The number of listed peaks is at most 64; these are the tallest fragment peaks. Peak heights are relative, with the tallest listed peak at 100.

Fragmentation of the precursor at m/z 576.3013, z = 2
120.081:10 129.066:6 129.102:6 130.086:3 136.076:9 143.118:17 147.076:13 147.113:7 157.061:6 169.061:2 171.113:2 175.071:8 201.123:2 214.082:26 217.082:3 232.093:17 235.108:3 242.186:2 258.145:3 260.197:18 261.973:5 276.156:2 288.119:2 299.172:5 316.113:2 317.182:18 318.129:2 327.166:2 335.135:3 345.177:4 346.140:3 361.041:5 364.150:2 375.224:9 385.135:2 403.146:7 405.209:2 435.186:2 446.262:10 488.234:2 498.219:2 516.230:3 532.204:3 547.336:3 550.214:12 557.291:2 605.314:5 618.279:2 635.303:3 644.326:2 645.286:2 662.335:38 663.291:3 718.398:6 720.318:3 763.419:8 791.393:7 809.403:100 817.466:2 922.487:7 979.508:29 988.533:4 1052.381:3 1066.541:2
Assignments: 147.113 y1 +K; 276.156 y2 +E; 605.314 y5 +SEL; 718.398 y6 +I; 817.466 y7 +V; 988.533 y9 +GN; 335.135 b3 +YGN; 129.102 y1-H2O; 130.086 y1-NH3; 258.145 y2-H2O; 136.076 imm(Y)
Plausible peptides:
  YGNVISELEK (90%)
PTMs: none
Molecular formula: C51H82N12O18
Explained intensity: 10%
Backbone bonds with an ion: 6 of 9
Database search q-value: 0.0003
Observed mass: 1150.588 Da
Residues whose order the peaks leave open: G2-N3, S6-L8
Probably co-isolated: SSGIFSEADLK (2+, m/z 577.29): 175.071 b2; 232.093 b3; 260.197 y2; 345.177 b4; 375.224 y3; 446.262 y4; 662.335 y6; 809.403 y7; 922.487 y8; 979.508 y9; 1066.541 y10

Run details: The protease here was trypsin. Data acquired on Orbitrap Exploris 480.